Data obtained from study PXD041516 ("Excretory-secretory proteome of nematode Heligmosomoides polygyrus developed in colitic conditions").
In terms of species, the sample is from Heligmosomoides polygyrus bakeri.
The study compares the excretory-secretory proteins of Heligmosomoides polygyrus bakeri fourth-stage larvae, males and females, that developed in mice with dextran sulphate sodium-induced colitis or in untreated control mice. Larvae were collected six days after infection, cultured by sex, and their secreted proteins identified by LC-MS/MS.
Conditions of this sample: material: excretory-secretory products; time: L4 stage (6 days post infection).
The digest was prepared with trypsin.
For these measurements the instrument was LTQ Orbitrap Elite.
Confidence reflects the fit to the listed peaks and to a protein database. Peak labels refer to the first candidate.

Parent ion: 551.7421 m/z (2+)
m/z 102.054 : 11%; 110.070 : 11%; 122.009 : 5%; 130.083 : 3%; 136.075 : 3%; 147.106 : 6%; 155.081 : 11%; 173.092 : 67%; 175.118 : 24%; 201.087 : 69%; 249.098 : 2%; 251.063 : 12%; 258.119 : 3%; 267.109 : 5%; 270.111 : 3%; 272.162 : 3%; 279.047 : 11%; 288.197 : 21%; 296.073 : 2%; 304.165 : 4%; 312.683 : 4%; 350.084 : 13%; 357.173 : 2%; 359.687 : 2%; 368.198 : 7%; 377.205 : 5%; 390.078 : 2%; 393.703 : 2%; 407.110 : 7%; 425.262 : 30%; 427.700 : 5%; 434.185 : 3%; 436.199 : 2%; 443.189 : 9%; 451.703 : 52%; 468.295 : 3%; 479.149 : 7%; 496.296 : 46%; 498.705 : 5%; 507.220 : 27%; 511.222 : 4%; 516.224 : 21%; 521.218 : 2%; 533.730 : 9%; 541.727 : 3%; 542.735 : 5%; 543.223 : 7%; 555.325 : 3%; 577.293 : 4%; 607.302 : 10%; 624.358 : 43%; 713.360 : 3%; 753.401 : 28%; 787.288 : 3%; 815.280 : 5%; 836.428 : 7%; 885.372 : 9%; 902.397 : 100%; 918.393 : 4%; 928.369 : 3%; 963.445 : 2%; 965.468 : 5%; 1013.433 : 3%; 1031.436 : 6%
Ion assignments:
  175.12 y1 +R
  425.26 y3 +HI
  496.30 y4 +A
  624.36 y5 +Q
  312.68 y5^2
  753.40 y6 +E
  377.21 y6^2
  902.40 y7 +C(mmts)
  451.70 y7^2
  1031.44 y8 +E
  516.22 y8^2
  201.09 b2 +AE
  350.08 b3 +C(mmts)
  815.28 b7
  928.37 b8 +I
  368.20 y6-H2O^2
  885.37 y7-NH3
  443.19 y7-NH3^2
  1013.43 y8-H2O
  507.22 y8-H2O^2
  173.09 a2
  787.29 a7
  542.74 parent-H2O^2
  279.05 int EC(mmts)
  102.05 imm. E
  110.07 imm. H
Hits: {"AEC(mmts)EQAHIR": 0.99}
PTMs: methylthio (MMTS) blocking on C3; Elemental formula: C43H71N15O15S2; Calculated monoisotopic mass: 1101.4695 Da; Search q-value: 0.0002; Protein's organism: Heligmosomoides polygyrus